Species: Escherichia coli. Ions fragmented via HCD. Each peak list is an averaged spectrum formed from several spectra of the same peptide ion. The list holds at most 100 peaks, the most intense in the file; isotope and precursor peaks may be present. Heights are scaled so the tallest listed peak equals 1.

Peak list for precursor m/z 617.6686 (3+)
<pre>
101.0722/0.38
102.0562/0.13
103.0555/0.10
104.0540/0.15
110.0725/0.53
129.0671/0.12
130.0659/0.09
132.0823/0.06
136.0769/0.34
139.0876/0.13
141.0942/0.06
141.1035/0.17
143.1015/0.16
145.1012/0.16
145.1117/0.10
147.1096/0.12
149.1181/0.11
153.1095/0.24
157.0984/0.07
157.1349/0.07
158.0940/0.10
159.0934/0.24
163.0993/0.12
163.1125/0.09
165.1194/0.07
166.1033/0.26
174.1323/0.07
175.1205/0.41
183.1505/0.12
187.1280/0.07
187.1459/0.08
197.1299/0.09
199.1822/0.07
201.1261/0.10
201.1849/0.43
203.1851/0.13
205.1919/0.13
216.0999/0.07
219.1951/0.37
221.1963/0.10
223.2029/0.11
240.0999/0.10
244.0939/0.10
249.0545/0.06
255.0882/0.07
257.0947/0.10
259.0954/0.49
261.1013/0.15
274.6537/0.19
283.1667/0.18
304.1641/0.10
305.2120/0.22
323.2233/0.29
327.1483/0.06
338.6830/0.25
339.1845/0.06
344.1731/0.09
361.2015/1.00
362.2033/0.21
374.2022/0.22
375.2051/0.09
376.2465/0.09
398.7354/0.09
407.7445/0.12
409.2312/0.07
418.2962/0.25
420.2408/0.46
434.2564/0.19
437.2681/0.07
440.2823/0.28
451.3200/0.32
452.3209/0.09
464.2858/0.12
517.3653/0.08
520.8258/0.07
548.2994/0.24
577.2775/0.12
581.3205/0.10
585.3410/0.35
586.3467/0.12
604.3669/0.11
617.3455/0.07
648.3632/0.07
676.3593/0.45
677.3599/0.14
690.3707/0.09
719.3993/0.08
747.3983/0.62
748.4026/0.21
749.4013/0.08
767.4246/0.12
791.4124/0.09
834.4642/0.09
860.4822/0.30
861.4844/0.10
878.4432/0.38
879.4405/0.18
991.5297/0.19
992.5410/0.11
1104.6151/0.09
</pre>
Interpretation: [iTRAQ8plex]-DQQALISTLTDWR
Confidence: very strong, 99%
Alternative assignments: n/a
Modifications: an iTRAQ 8-plex tag on the N-terminus
Chemical formula: C74[13C]7H131N22[15N]O26
Monoisotopic mass: 1849.9841 Da
Protein: Ribosomal RNA dihydrouridine synthase (rdsA, P37631)
Residues: 313-325
Organism: Escherichia coli
Residues whose order the peaks leave open: T10-D11
Fragment annotation: [(361.20, "y2"), (747.40, "b4"), (420.24, "b1"), (676.36, "b3"), (175.12, "y1"), (101.07, "imm Q"), (878.44, "y7"), (860.48, "b5"), (548.30, "b2"), (159.09, "imm W"), (305.21, "cleaved tag"), (748.40, "b4 iso1"), (362.20, "y2 iso1"), (991.53, "y8"), (879.44, "y7 iso1"), (677.36, "b3 iso1"), (577.28, "y4"), (992.54, "y8 iso1"), (861.48, "b5 iso1"), (158.09, "y1-NH3"), (344.17, "y2-NH3"), (791.41, "y6"), (1104.62, "y9"), (690.37, "y5"), (719.40, "a4"), (749.40, "b4 iso2"), (648.36, "a3")]